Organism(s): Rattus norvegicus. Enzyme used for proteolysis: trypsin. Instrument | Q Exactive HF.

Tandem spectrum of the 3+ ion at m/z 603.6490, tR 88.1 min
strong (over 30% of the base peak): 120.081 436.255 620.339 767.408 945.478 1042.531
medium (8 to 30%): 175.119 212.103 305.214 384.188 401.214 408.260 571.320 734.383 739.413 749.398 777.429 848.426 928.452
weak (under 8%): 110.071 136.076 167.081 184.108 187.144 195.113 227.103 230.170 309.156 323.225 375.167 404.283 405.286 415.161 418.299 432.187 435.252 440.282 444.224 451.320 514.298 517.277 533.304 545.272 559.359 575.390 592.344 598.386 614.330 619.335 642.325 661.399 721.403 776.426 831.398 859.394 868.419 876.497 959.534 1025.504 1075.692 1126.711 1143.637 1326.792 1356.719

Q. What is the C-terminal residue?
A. R, that is, arginine.

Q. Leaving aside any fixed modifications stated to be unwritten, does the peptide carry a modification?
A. Yes. To be listed: a TMTpro tag on the N-terminus.

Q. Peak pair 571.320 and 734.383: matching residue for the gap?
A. The difference is 163.063, which corresponds to tyrosine (Y), residue mass 163.063.

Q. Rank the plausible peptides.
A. [TMTpro]-MPSFPPNYGLPER
Est. probability: 99%

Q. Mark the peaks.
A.
y1 175.119
y3 401.214
y4 514.298
y5 571.320
y6 734.383
y7 848.426
y8 945.478
y9 1042.531
b1 436.255
b2 533.304
b3 620.339
b4 767.408
y3-NH3 384.188
y7-NH3 831.398
y8-NH3 928.452
y9-NH3 1025.504
b4-H2O 749.398
a1 408.260
a3 592.344
a4 739.413
int(PN-CO) 184.108
int(PP) 195.113
int(PN) 212.103
int(PE) 227.103
int(PPN) 309.156
int(PNY) 375.167
int(PNYG) 432.187
int(PNYGL) 545.272
int(PPNYGL) 642.325
imm(F) 120.081
imm(Y) 136.076
intact tag 305.214

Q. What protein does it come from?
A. NADH dehydrogenase [ubiquinone] 1 beta subcomplex subunit 7 (Ndufb7, D3ZLT1), residues 22 to 34.

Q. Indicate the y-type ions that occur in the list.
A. y1, y3, y4, y5, y6, y7, y8 and y9.